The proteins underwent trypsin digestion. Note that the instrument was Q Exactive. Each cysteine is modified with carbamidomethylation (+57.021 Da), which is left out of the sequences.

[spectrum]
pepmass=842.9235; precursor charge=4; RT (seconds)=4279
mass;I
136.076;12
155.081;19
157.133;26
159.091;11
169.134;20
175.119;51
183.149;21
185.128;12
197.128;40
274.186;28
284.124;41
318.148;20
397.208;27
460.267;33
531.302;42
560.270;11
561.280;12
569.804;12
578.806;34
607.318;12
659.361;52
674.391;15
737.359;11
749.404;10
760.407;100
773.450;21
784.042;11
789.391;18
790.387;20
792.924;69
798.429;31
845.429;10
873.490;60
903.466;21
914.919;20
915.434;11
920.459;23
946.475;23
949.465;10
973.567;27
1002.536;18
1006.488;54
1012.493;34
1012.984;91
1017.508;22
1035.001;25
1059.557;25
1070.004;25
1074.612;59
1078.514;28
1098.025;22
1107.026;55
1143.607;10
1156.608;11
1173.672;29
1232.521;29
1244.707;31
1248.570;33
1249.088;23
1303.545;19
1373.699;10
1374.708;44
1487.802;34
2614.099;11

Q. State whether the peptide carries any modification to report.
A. No modification to report.

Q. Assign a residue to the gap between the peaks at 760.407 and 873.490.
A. A gap of 113.083 fits leucine or isoleucine (L/I), residue mass 113.084.

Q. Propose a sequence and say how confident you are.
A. ALADDLRPYLRPVDEDGDGSGPGELTQAWVR [0.90]

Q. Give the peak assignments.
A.
136.076 Imm-Y
155.081 internal GP
157.133 a2
159.091 Imm-W
169.134 internal PV-CO
175.119 y1
185.128 b2
197.128 internal PV
274.186 y2
284.124 internal PGE
397.208 internal PGEL
460.267 y3
531.302 y4
569.804 y10-H2O^2+
578.806 y10^2+
607.318 y11^2+
659.361 y5
760.407 y6
798.429 b14^2+
873.490 y7
920.459 b16^2+
1002.536 y8
1006.488 b18^2+
1035.001 b19^2+
1059.557 y9
1070.004 b20-NH3^2+
1078.514 b20^2+
1098.025 b21-H2O^2+
1107.026 b21^2+
1156.608 y10

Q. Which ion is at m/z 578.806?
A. It is y10^2+ at m/z 578.806: the last 10 residues (PGELTQAWVR), charge 2+.

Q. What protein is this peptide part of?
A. Transglutaminase (DSJ38_11215, A0ABD7H8V7), residues 139 to 169; the same sequence is also encoded elsewhere (other genes: 3).

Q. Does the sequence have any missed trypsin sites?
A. Missed sites: 0.